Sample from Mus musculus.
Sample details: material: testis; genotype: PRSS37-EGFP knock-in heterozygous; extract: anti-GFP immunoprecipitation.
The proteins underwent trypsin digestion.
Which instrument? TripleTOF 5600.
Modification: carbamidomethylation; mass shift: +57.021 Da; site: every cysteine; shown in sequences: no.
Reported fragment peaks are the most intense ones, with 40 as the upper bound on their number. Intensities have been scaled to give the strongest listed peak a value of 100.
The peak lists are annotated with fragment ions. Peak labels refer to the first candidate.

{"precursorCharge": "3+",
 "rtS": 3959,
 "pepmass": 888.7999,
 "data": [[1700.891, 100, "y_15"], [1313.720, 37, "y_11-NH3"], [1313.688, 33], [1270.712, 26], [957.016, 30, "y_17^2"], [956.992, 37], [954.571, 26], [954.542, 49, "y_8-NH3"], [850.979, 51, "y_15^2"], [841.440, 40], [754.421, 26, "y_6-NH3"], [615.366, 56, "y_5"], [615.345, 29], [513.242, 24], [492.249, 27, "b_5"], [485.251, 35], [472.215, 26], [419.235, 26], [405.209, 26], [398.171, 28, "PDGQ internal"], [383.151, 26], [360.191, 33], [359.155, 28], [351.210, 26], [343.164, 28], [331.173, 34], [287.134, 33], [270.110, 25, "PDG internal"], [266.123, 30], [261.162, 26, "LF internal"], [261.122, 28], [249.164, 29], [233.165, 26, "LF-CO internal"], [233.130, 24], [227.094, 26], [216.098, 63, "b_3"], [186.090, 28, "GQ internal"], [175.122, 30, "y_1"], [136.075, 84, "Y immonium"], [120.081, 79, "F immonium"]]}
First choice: SGAYLFLPDGQGQPYVSLRPPFVR [highly likely, 90%]
PTMs: none
Elemental formula: C125H186N32O33
Theoretical neutral mass: 2663.3860 Da
Mass error: -3.1 ppm
Share of listed intensity explained: 53%
Bonds covered: 6 of 23
Protein match: Alpha-mannosidase 2 (Man2a1, P27046)
Order not shown by the fragments: S1-A3, Y4-L5, F6-L7, P8-D9, G10-R19, P20-V23